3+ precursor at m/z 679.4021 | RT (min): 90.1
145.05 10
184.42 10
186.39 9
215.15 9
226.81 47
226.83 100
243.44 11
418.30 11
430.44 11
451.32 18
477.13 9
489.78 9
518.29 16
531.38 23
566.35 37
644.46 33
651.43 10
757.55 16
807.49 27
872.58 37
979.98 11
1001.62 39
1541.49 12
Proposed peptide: (+304.21)-LLLLDEPMGALDK(+304.21)
Estimated probability: 99%
Theoretical neutral mass: 2035.1884 Da
Precursor error: -1.9 ppm
Intensity explained: 50%
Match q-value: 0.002
Precursor neutral mass: 2035.184 Da
Peak identities:
1001.62	b6
872.58	b5
566.35	y2
644.46	b3
807.49	y5
531.38	b2
451.32	y1
757.55	b4
518.29	y7^2
418.30	b1

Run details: The proteins were cleaved with trypsin. Analysis was carried out on Orbitrap Fusion Lumos.